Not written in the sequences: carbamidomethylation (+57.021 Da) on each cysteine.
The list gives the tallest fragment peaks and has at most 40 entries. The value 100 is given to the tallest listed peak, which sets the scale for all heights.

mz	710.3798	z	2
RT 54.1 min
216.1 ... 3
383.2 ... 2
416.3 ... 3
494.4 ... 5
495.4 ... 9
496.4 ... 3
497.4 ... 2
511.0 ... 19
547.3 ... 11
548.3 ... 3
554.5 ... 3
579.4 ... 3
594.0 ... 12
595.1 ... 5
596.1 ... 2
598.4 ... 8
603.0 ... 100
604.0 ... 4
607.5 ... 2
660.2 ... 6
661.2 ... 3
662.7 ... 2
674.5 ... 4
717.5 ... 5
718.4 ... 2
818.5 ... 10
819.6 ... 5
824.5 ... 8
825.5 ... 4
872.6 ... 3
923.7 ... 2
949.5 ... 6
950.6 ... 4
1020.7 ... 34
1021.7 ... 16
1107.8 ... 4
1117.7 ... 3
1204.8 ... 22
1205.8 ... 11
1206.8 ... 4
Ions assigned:
mz,ion
598.4,y5
824.5,y7 +II
1020.7,y9 +PV
511.0,y9^2
1107.8,y10 +S
554.5,y10^2
1204.8,y11 +P
603.0,y11^2
216.1,b2 +TN
494.4,y4-17
594.0,y11-18^2
383.2,b4-17
579.4,b6-17
825.5,y7+i
1021.7,y9+i
1205.8,y11+i
Rank 1: TNPSPVIISNSYK (confident)
Intensity explained: 71% | Bond coverage: 5 of 12 | Taxon: Mesomycoplasma hyopneumoniae

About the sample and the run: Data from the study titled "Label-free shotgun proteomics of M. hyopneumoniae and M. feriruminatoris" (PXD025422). Species listed for the study: Mesomycoplasma hyopneumoniae 232 and Mycoplasma feriruminatoris. The sample: strain: 232; material: cells; medium: Hayflick medium without glucose with 0.5% sodium pyruvate; time: 48 h growth. Enzyme used for proteolysis: trypsin. MS instrument: LTQ Orbitrap Velos | fragmentation: CID. MS2 resolution: low (0.5 m/z tolerance).